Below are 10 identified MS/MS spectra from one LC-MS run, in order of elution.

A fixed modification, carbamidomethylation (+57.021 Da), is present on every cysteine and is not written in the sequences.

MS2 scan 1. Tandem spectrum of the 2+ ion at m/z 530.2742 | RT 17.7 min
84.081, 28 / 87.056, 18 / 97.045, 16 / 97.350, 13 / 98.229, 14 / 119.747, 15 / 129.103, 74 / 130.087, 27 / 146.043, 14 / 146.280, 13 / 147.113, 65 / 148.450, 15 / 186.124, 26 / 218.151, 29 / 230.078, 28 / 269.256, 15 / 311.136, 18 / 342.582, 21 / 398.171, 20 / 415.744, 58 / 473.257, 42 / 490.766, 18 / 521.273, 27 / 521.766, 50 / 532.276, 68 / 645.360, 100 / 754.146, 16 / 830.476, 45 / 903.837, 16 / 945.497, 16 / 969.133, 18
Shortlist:
* NDGKIENAAK [0.99]
Modifications: none
Calculated mass: 1058.5356 Da
Explained intensity: 76%
Ions assigned:
84.081, 28 imm K-NH3 / 87.056, 18 a(1) / 97.045, 16 unknown / 97.350, 13 unknown / 98.229, 14 unknown / 119.747, 15 unknown / 129.103, 74 y(1)-H2O / 130.087, 27 y(1)-NH3 / 146.043, 14 unknown / 146.280, 13 unknown / 147.113, 65 y(1) / 148.450, 15 unknown / 186.124, 26 GK internal / 218.151, 29 y(2) / 230.078, 28 b(2) / 269.256, 15 unknown / 311.136, 18 unknown / 342.582, 21 unknown / 398.171, 20 b(4)-NH3 / 415.744, 58 y(8)^2+ / 473.257, 42 y(9)^2+ / 490.766, 18 unknown / 521.273, 27 parent-H2O^2+ / 521.766, 50 parent-NH3^2+ / 532.276, 68 y(5) / 645.360, 100 y(6) / 754.146, 16 unknown / 830.476, 45 y(8) / 903.837, 16 unknown / 945.497, 16 y(9) / 969.133, 18 unknown

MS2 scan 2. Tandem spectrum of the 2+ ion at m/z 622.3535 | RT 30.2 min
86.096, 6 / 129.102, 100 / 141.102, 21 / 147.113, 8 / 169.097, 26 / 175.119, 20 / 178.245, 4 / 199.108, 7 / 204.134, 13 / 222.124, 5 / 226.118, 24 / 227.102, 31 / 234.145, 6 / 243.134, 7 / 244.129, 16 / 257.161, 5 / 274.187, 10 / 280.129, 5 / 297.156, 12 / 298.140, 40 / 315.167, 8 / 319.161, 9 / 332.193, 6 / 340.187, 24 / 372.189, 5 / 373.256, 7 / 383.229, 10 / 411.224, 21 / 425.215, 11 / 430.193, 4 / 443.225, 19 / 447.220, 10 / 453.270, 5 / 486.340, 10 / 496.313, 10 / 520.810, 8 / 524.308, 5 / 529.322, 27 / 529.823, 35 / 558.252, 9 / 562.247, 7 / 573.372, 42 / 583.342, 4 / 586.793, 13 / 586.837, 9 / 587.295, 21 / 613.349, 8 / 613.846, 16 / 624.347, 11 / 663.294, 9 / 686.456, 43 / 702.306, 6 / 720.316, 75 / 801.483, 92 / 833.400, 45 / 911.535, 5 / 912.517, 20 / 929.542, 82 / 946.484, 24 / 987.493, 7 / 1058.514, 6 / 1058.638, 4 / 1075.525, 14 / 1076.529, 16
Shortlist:
* ADKQDLSLVVR [0.99]
Modifications: none
Calculated mass: 1242.6932 Da
Explained intensity: 48%
Ions assigned:
86.096, 6 imm L/I / 129.102, 100 unknown / 141.102, 21 unknown / 147.113, 8 unknown / 169.097, 26 unknown / 175.119, 20 y(1) / 178.245, 4 unknown / 199.108, 7 unknown / 204.134, 13 unknown / 222.124, 5 unknown / 226.118, 24 unknown / 227.102, 31 unknown / 234.145, 6 unknown / 243.134, 7 unknown / 244.129, 16 DK internal / 257.161, 5 y(2)-NH3 / 274.187, 10 y(2) / 280.129, 5 unknown / 297.156, 12 b(3)-H2O / 298.140, 40 b(3)-NH3 / 315.167, 8 b(3) / 319.161, 9 unknown / 332.193, 6 unknown / 340.187, 24 unknown / 372.189, 5 DKQ internal / 373.256, 7 y(3) / 383.229, 10 unknown / 411.224, 21 unknown / 425.215, 11 b(4)-H2O / 430.193, 4 unknown / 443.225, 19 b(4) / 447.220, 10 unknown / 453.270, 5 unknown / 486.340, 10 y(4) / 496.313, 10 unknown / 520.810, 8 y(9)-NH3^2+ / 524.308, 5 unknown / 529.322, 27 y(9)^2+ / 529.823, 35 y(9)^2+ M+1 / 558.252, 9 b(5) / 562.247, 7 unknown / 573.372, 42 y(5) / 583.342, 4 unknown / 586.793, 13 unknown / 586.837, 9 y(10)^2+ / 587.295, 21 unknown / 613.349, 8 parent-H2O^2+ / 613.846, 16 parent-NH3^2+ / 624.347, 11 unknown / 663.294, 9 unknown / 686.456, 43 y(6) / 702.306, 6 unknown / 720.316, 75 unknown / 801.483, 92 y(7) / 833.400, 45 unknown / 911.535, 5 y(8)-H2O / 912.517, 20 y(8)-NH3 / 929.542, 82 y(8) / 946.484, 24 unknown / 987.493, 7 unknown / 1058.514, 6 unknown / 1058.638, 4 unknown / 1075.525, 14 unknown / 1076.529, 16 unknown
Likely interfering peptide: APELLGTDQDGK (2+), giving 147.113: y(1); 169.097: b(2); 204.134: y(2); 319.161: y(3); 411.224: b(4); 447.220: y(4); 524.308: b(5); 562.247: y(5); 663.294: y(6); 720.316: y(7); 833.400: y(8); 946.484: y(9); 1075.525: y(10)

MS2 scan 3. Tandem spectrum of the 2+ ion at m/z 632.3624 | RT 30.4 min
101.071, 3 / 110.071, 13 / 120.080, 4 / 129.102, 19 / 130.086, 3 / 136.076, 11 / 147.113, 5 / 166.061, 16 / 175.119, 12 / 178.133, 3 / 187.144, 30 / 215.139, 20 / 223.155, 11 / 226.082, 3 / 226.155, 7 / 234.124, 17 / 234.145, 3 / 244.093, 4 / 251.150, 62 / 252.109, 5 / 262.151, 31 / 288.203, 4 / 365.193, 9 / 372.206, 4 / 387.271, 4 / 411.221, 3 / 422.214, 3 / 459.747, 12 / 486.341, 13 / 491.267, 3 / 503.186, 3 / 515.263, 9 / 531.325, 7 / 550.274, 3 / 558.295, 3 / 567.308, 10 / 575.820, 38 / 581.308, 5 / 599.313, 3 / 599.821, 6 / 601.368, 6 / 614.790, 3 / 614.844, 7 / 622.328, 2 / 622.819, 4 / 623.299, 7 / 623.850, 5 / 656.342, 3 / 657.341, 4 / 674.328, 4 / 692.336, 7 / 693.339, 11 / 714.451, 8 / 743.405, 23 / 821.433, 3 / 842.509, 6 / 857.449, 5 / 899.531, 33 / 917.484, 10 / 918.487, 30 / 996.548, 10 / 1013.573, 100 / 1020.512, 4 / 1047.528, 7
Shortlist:
* LHNGQIDVVLR [0.99]
Modifications: none
Calculated mass: 1262.7095 Da
Explained intensity: 49%
Ions assigned:
101.071, 3 imm Q / 110.071, 13 imm H / 120.080, 4 unknown / 129.102, 19 unknown / 130.086, 3 unknown / 136.076, 11 unknown / 147.113, 5 unknown / 166.061, 16 unknown / 175.119, 12 y(1) / 178.133, 3 unknown / 187.144, 30 unknown / 215.139, 20 unknown / 223.155, 11 a(2) / 226.082, 3 unknown / 226.155, 7 unknown / 234.124, 17 unknown / 234.145, 3 unknown / 244.093, 4 unknown / 251.150, 62 b(2) / 252.109, 5 HN internal / 262.151, 31 unknown / 288.203, 4 y(2) / 365.193, 9 b(3) / 372.206, 4 unknown / 387.271, 4 y(3) / 411.221, 3 unknown / 422.214, 3 b(4) / 459.747, 12 unknown / 486.341, 13 y(4) / 491.267, 3 unknown / 503.186, 3 unknown / 515.263, 9 unknown / 531.325, 7 unknown / 550.274, 3 b(5) / 558.295, 3 unknown / 567.308, 10 y(10)-NH3^2+ / 575.820, 38 y(10)^2+ / 581.308, 5 unknown / 599.313, 3 unknown / 599.821, 6 unknown / 601.368, 6 y(5) / 614.790, 3 unknown / 614.844, 7 unknown / 622.328, 2 unknown / 622.819, 4 unknown / 623.299, 7 unknown / 623.850, 5 parent-NH3^2+ / 656.342, 3 unknown / 657.341, 4 unknown / 674.328, 4 unknown / 692.336, 7 unknown / 693.339, 11 unknown / 714.451, 8 y(6) / 743.405, 23 unknown / 821.433, 3 unknown / 842.509, 6 y(7) / 857.449, 5 unknown / 899.531, 33 y(8) / 917.484, 10 unknown / 918.487, 30 unknown / 996.548, 10 y(9)-NH3 / 1013.573, 100 y(9) / 1020.512, 4 unknown / 1047.528, 7 unknown
Likely interfering peptide: QDYNPDGSVLR (2+), giving 244.093: b(2); 531.325: y(5); 743.405: y(7); 857.449: y(8); 1020.512: y(9)

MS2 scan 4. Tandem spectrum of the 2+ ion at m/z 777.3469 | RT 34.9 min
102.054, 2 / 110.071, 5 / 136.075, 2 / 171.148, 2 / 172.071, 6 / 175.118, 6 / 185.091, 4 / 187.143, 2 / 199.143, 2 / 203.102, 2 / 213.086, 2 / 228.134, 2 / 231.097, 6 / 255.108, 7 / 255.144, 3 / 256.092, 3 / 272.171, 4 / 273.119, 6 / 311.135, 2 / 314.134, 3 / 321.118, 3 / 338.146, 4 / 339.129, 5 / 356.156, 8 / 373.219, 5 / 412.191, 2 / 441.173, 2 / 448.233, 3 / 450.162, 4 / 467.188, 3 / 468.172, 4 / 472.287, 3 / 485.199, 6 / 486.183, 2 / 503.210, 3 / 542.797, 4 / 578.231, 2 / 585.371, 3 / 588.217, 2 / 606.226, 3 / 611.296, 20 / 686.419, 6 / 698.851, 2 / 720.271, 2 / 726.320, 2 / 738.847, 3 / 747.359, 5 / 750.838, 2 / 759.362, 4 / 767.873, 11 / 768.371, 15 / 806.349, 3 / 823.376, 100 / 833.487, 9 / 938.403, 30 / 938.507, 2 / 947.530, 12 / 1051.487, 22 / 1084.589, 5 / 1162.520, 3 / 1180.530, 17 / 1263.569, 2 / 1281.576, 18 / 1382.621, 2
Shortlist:
* NGTTEIDPDYCIR [0.99]
Modifications: only the fixed ones
Calculated mass: 1552.6828 Da
Explained intensity: 65%
Ions assigned:
102.054, 2 imm E / 110.071, 5 unknown / 136.075, 2 imm Y / 171.148, 2 unknown / 172.071, 6 b(2) / 175.118, 6 y(1) / 185.091, 4 DP-CO internal / 187.143, 2 unknown / 199.143, 2 unknown / 203.102, 2 TT internal / 213.086, 2 DP internal / 228.134, 2 unknown / 231.097, 6 TE internal / 255.108, 7 b(3)-H2O / 255.144, 3 unknown / 256.092, 3 b(3)-NH3 / 272.171, 4 unknown / 273.119, 6 b(3) / 311.135, 2 unknown / 314.134, 3 unknown / 321.118, 3 unknown / 338.146, 4 unknown / 339.129, 5 unknown / 356.156, 8 b(4)-H2O / 373.219, 5 unknown / 412.191, 2 y(6)^2+ / 441.173, 2 unknown / 448.233, 3 y(3) / 450.162, 4 unknown / 467.188, 3 unknown / 468.172, 4 unknown / 472.287, 3 unknown / 485.199, 6 b(5)-H2O / 486.183, 2 b(5)-NH3 / 503.210, 3 b(5) / 542.797, 4 unknown / 578.231, 2 unknown / 585.371, 3 unknown / 588.217, 2 unknown / 606.226, 3 unknown / 611.296, 20 y(4) / 686.419, 6 unknown / 698.851, 2 unknown / 720.271, 2 unknown / 726.320, 2 y(5) / 738.847, 3 unknown / 747.359, 5 unknown / 750.838, 2 unknown / 759.362, 4 unknown / 767.873, 11 unknown / 768.371, 15 unknown / 806.349, 3 y(6)-NH3 / 823.376, 100 y(6) / 833.487, 9 unknown / 938.403, 30 y(7) / 938.507, 2 unknown / 947.530, 12 unknown / 1051.487, 22 y(8) / 1084.589, 5 unknown / 1162.520, 3 y(9)-H2O / 1180.530, 17 y(9) / 1263.569, 2 y(10)-H2O / 1281.576, 18 y(10) / 1382.621, 2 y(11)

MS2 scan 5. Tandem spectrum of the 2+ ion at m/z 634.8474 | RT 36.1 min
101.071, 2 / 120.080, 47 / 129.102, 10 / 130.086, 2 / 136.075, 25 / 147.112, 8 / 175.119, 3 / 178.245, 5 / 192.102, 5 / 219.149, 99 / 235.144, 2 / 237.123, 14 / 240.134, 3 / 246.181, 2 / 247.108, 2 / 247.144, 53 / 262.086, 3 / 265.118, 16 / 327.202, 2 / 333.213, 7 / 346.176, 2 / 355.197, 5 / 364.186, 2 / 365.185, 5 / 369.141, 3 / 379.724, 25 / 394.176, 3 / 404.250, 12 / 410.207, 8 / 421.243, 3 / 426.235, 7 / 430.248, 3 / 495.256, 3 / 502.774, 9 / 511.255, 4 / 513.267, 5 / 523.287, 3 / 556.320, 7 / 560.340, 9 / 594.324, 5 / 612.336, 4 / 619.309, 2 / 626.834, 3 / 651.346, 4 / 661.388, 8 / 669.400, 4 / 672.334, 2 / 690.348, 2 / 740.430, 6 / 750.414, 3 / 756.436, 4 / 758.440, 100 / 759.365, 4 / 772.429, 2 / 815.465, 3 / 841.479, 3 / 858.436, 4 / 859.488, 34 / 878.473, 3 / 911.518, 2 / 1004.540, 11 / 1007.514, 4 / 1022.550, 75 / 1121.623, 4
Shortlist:
* FVYTPTGVASVK [0.99]
Modifications: none
Calculated mass: 1267.6812 Da
Explained intensity: 86%
Ions assigned:
101.071, 2 unknown / 120.080, 47 imm F / 129.102, 10 y(1)-H2O / 130.086, 2 y(1)-NH3 / 136.075, 25 imm Y / 147.112, 8 y(1) / 175.119, 3 unknown / 178.245, 5 unknown / 192.102, 5 unknown / 219.149, 99 a(2) / 235.144, 2 unknown / 237.123, 14 YT-CO internal / 240.134, 3 unknown / 246.181, 2 y(2) / 247.108, 2 YT-H2O internal / 247.144, 53 b(2) / 262.086, 3 unknown / 265.118, 16 YT internal / 327.202, 2 unknown / 333.213, 7 y(3) / 346.176, 2 VYT-H2O internal / 355.197, 5 PTGV internal / 364.186, 2 VYT internal / 365.185, 5 unknown / 369.141, 3 unknown / 379.724, 25 y(8)^2+ / 394.176, 3 unknown / 404.250, 12 y(4) / 410.207, 8 b(3) / 421.243, 3 y(9)-H2O^2+ / 426.235, 7 PTGVA internal / 430.248, 3 y(9)^2+ / 495.256, 3 unknown / 502.774, 9 y(10)-H2O^2+ / 511.255, 4 b(4) / 513.267, 5 PTGVAS internal / 523.287, 3 unknown / 556.320, 7 unknown / 560.340, 9 y(6) / 594.324, 5 unknown / 612.336, 4 unknown / 619.309, 2 unknown / 626.834, 3 unknown / 651.346, 4 unknown / 661.388, 8 y(7) / 669.400, 4 unknown / 672.334, 2 unknown / 690.348, 2 unknown / 740.430, 6 y(8)-H2O / 750.414, 3 unknown / 756.436, 4 unknown / 758.440, 100 y(8) / 759.365, 4 unknown / 772.429, 2 unknown / 815.465, 3 unknown / 841.479, 3 y(9)-H2O / 858.436, 4 unknown / 859.488, 34 y(9) / 878.473, 3 unknown / 911.518, 2 unknown / 1004.540, 11 y(10)-H2O / 1007.514, 4 unknown / 1022.550, 75 y(10) / 1121.623, 4 y(11)

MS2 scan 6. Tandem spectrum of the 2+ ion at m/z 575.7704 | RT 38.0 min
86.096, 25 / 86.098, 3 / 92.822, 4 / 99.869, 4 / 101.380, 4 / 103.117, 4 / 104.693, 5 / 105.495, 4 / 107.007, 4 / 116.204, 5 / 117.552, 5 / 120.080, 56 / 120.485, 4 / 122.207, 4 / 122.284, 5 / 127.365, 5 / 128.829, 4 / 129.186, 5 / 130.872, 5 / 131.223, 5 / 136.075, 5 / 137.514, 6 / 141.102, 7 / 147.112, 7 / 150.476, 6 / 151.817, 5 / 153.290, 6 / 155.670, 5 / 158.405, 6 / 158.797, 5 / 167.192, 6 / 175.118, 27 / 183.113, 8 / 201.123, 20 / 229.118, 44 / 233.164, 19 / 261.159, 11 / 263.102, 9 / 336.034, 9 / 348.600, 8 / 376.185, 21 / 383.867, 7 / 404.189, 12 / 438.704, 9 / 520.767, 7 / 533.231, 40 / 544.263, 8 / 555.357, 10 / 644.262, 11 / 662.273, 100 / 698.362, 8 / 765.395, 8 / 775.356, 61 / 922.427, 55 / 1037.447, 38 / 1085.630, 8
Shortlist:
* LDFLEENDR [0.99]
Modifications: none
Calculated mass: 1149.5302 Da
Explained intensity: 70%
Ions assigned:
86.096, 25 imm L/I / 86.098, 3 unknown / 92.822, 4 unknown / 99.869, 4 unknown / 101.380, 4 unknown / 103.117, 4 unknown / 104.693, 5 unknown / 105.495, 4 unknown / 107.007, 4 unknown / 116.204, 5 unknown / 117.552, 5 unknown / 120.080, 56 imm F / 120.485, 4 unknown / 122.207, 4 unknown / 122.284, 5 unknown / 127.365, 5 unknown / 128.829, 4 unknown / 129.186, 5 unknown / 130.872, 5 unknown / 131.223, 5 unknown / 136.075, 5 unknown / 137.514, 6 unknown / 141.102, 7 unknown / 147.112, 7 unknown / 150.476, 6 unknown / 151.817, 5 unknown / 153.290, 6 unknown / 155.670, 5 unknown / 158.405, 6 unknown / 158.797, 5 unknown / 167.192, 6 unknown / 175.118, 27 y(1) / 183.113, 8 unknown / 201.123, 20 a(2) / 229.118, 44 b(2) / 233.164, 19 FL-CO internal / 261.159, 11 FL internal / 263.102, 9 DF internal / 336.034, 9 unknown / 348.600, 8 unknown / 376.185, 21 b(3) / 383.867, 7 unknown / 404.189, 12 y(3) / 438.704, 9 unknown / 520.767, 7 unknown / 533.231, 40 y(4) / 544.263, 8 unknown / 555.357, 10 unknown / 644.262, 11 y(5)-H2O / 662.273, 100 y(5) / 698.362, 8 unknown / 765.395, 8 unknown / 775.356, 61 y(6) / 922.427, 55 y(7) / 1037.447, 38 y(8) / 1085.630, 8 unknown

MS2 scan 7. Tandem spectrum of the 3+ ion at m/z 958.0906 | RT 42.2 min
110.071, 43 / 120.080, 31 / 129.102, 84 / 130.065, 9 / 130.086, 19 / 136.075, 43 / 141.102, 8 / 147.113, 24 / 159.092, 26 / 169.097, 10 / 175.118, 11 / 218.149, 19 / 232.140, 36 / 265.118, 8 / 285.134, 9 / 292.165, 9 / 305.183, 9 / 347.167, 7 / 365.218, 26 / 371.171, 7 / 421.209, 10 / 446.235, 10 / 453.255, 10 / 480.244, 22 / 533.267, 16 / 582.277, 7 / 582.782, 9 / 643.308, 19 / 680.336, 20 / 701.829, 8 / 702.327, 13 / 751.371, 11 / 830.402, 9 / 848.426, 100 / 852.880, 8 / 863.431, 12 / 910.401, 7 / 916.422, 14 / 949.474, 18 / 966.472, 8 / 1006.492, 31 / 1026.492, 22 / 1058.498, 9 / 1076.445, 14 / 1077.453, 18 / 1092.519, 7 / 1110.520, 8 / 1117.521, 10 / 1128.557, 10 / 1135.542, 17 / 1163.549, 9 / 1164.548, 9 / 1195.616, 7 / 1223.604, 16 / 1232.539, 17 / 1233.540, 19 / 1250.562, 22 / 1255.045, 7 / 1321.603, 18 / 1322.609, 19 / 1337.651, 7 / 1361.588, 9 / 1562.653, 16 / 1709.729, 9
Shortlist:
* KYEGNTGIYHFSNEGVCSWYDFAK [0.99]
Modifications: only the fixed ones
Calculated mass: 2871.2599 Da
Explained intensity: 51%
Ions assigned:
110.071, 43 imm H / 120.080, 31 imm F / 129.102, 84 y(1)-H2O / 130.065, 9 unknown / 130.086, 19 y(1)-NH3 / 136.075, 43 imm Y / 141.102, 8 unknown / 147.113, 24 y(1) / 159.092, 26 imm W / 169.097, 10 unknown / 175.118, 11 unknown / 218.149, 19 y(2) / 232.140, 36 unknown / 265.118, 8 unknown / 285.134, 9 unknown / 292.165, 9 b(2) / 305.183, 9 unknown / 347.167, 7 b(6)^2+ / 365.218, 26 y(3) / 371.171, 7 unknown / 421.209, 10 b(3) / 446.235, 10 unknown / 453.255, 10 unknown / 480.244, 22 y(4) / 533.267, 16 unknown / 582.277, 7 b(10)^2+ / 582.782, 9 b(10)^2+ M+1 / 643.308, 19 y(5) / 680.336, 20 unknown / 701.829, 8 unknown / 702.327, 13 unknown / 751.371, 11 unknown / 830.402, 9 unknown / 848.426, 100 unknown / 852.880, 8 unknown / 863.431, 12 b(8) / 910.401, 7 unknown / 916.422, 14 y(7) / 949.474, 18 unknown / 966.472, 8 unknown / 1006.492, 31 unknown / 1026.492, 22 b(9) / 1058.498, 9 unknown / 1076.445, 14 y(8) / 1077.453, 18 y(8) M+1 / 1092.519, 7 unknown / 1110.520, 8 unknown / 1117.521, 10 unknown / 1128.557, 10 unknown / 1135.542, 17 unknown / 1163.549, 9 b(10) / 1164.548, 9 b(10) M+1 / 1195.616, 7 unknown / 1223.604, 16 unknown / 1232.539, 17 y(10) / 1233.540, 19 y(10) M+1 / 1250.562, 22 unknown / 1255.045, 7 unknown / 1321.603, 18 unknown / 1322.609, 19 unknown / 1337.651, 7 unknown / 1361.588, 9 y(11) / 1562.653, 16 y(13) / 1709.729, 9 y(14)
Likely interfering peptide: WTTPHTIESGLNSEADEGTPAFSVDGR (3+), giving 175.118: y(1); 232.140: y(2); 446.235: y(4); 533.267: y(5); 680.336: y(6); 751.371: y(7); 848.426: y(8); 949.474: y(9); 966.472: b(8); 1006.492: y(10); 1110.520: b(10); 1135.542: y(11); 1223.604: b(11); 1250.562: y(12); 1321.603: y(13); 1337.651: b(12)

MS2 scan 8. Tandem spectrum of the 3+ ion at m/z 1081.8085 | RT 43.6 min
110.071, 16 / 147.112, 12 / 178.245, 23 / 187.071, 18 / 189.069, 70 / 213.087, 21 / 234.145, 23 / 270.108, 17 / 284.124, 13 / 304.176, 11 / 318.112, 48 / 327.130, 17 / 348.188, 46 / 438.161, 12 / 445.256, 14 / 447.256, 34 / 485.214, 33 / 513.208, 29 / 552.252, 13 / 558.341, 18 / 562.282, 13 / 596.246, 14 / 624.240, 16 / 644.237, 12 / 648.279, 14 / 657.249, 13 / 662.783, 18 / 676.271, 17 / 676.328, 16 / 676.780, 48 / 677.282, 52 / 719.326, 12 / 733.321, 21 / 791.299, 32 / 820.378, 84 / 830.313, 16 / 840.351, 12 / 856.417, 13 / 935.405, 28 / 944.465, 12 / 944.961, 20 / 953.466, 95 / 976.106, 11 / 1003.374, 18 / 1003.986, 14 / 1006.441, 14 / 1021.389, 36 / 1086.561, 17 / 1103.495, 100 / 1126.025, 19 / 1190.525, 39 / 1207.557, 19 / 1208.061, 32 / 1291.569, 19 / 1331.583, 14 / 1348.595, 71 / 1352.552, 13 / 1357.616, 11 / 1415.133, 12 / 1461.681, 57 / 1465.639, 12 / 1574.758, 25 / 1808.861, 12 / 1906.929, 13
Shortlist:
* MGEPDGGWYDETPPHILGTSPADGSNDVNSK [0.99]
Modifications: none
Calculated mass: 3242.4099 Da
Explained intensity: 73%
Ions assigned:
110.071, 16 imm H / 147.112, 12 y(1) / 178.245, 23 unknown / 187.071, 18 GE internal / 189.069, 70 b(2) / 213.087, 21 PD internal / 234.145, 23 y(2) / 270.108, 17 PDG internal / 284.124, 13 GEP internal / 304.176, 11 unknown / 318.112, 48 b(3) / 327.130, 17 PDGG internal / 348.188, 46 y(3) / 438.161, 12 unknown / 445.256, 14 PPHI internal / 447.256, 34 y(4) / 485.214, 33 unknown / 513.208, 29 PDGGW internal / 552.252, 13 y(11)^2+ / 558.341, 18 PPHIL internal / 562.282, 13 y(5) / 596.246, 14 unknown / 624.240, 16 unknown / 644.237, 12 b(7) / 648.279, 14 unknown / 657.249, 13 unknown / 662.783, 18 unknown / 676.271, 17 PDGGWY internal / 676.328, 16 y(6) / 676.780, 48 unknown / 677.282, 52 unknown / 719.326, 12 unknown / 733.321, 21 unknown / 791.299, 32 unknown / 820.378, 84 y(8) / 830.313, 16 b(8) / 840.351, 12 unknown / 856.417, 13 y(17)^2+ / 935.405, 28 y(9) / 944.465, 12 y(19)-H2O^2+ / 944.961, 20 y(19)-NH3^2+ / 953.466, 95 y(19)^2+ / 976.106, 11 y(28)^3+ / 1003.374, 18 unknown / 1003.986, 14 y(20)^2+ / 1006.441, 14 y(10) / 1021.389, 36 unknown / 1086.561, 17 unknown / 1103.495, 100 y(11) / 1126.025, 19 y(22)^2+ / 1190.525, 39 y(12) / 1207.557, 19 y(23)^2+ / 1208.061, 32 y(23)^2+ M+1 / 1291.569, 19 y(13) / 1331.583, 14 unknown / 1348.595, 71 y(14) / 1352.552, 13 unknown / 1357.616, 11 y(26)^2+ / 1415.133, 12 y(27)^2+ / 1461.681, 57 y(15) / 1465.639, 12 unknown / 1574.758, 25 y(16) / 1808.861, 12 y(18) / 1906.929, 13 unknown

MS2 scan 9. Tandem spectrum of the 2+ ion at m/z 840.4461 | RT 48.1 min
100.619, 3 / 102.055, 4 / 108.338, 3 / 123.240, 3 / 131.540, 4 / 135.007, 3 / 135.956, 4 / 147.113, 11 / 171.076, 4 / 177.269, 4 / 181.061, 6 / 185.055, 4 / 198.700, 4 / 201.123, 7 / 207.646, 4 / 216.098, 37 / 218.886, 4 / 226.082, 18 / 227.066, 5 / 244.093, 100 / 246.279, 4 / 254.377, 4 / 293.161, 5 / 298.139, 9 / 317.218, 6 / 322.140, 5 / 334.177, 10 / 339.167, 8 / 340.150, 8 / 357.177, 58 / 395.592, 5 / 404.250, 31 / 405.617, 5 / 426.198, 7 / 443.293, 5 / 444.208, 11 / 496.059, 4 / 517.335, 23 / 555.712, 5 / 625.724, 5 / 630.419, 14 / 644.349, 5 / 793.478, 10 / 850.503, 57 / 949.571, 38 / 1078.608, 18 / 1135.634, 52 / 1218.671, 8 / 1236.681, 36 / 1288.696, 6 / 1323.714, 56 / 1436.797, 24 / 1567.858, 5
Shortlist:
* NELSTGEVGYIISGIK [0.99]
Modifications: none
Calculated mass: 1678.8778 Da
Explained intensity: 84%
Ions assigned:
100.619, 3 unknown / 102.055, 4 imm E / 108.338, 3 unknown / 123.240, 3 unknown / 131.540, 4 unknown / 135.007, 3 unknown / 135.956, 4 unknown / 147.113, 11 y(1) / 171.076, 4 unknown / 177.269, 4 unknown / 181.061, 6 unknown / 185.055, 4 unknown / 198.700, 4 unknown / 201.123, 7 LS internal / 207.646, 4 unknown / 216.098, 37 a(2) / 218.886, 4 unknown / 226.082, 18 b(2)-H2O / 227.066, 5 b(2)-NH3 / 244.093, 100 b(2) / 246.279, 4 unknown / 254.377, 4 unknown / 293.161, 5 unknown / 298.139, 9 unknown / 317.218, 6 y(3) / 322.140, 5 unknown / 334.177, 10 GYI internal / 339.167, 8 b(3)-H2O / 340.150, 8 b(3)-NH3 / 357.177, 58 b(3) / 395.592, 5 unknown / 404.250, 31 y(4) / 405.617, 5 unknown / 426.198, 7 b(4)-H2O / 443.293, 5 unknown / 444.208, 11 b(4) / 496.059, 4 unknown / 517.335, 23 y(5) / 555.712, 5 unknown / 625.724, 5 unknown / 630.419, 14 y(6) / 644.349, 5 unknown / 793.478, 10 y(7) / 850.503, 57 y(8) / 949.571, 38 y(9) / 1078.608, 18 y(10) / 1135.634, 52 y(11) / 1218.671, 8 y(12)-H2O / 1236.681, 36 y(12) / 1288.696, 6 unknown / 1323.714, 56 y(13) / 1436.797, 24 y(14) / 1567.858, 5 unknown

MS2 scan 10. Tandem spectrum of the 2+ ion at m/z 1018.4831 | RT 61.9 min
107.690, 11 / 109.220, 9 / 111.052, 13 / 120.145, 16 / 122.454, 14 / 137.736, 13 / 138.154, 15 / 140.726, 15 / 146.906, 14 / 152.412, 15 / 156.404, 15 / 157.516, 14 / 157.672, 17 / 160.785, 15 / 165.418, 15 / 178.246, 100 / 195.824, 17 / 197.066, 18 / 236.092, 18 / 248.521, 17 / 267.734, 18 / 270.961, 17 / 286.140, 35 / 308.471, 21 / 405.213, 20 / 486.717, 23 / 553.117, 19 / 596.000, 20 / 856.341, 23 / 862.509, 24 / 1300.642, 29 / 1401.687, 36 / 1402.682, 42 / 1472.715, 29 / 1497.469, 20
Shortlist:
* AVDFMATYCDILANYIR [0.90]
Modifications: only the fixed ones
Calculated mass: 2034.9543 Da
Explained intensity: 26%
Ions assigned:
107.690, 11 unknown / 109.220, 9 unknown / 111.052, 13 unknown / 120.145, 16 unknown / 122.454, 14 unknown / 137.736, 13 unknown / 138.154, 15 unknown / 140.726, 15 unknown / 146.906, 14 unknown / 152.412, 15 unknown / 156.404, 15 unknown / 157.516, 14 unknown / 157.672, 17 unknown / 160.785, 15 unknown / 165.418, 15 unknown / 178.246, 100 unknown / 195.824, 17 unknown / 197.066, 18 unknown / 236.092, 18 unknown / 248.521, 17 unknown / 267.734, 18 unknown / 270.961, 17 unknown / 286.140, 35 b(3) / 308.471, 21 unknown / 405.213, 20 unknown / 486.717, 23 unknown / 553.117, 19 unknown / 596.000, 20 unknown / 856.341, 23 unknown / 862.509, 24 y(7) / 1300.642, 29 y(10) / 1401.687, 36 y(11) / 1402.682, 42 y(11) M+1 / 1472.715, 29 y(12) / 1497.469, 20 unknown

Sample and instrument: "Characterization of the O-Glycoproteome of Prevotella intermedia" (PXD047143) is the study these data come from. Species of origin: Prevotella intermedia ATCC 25611 = DSM 20706. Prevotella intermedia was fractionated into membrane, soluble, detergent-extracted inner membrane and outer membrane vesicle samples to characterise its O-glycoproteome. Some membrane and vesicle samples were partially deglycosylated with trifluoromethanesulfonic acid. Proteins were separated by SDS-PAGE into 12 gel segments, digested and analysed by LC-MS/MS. Recorded for this sample: strain: ATCC 25611. Digestion: trypsin. Tandem mass spectra were obtained on Orbitrap Fusion Lumos.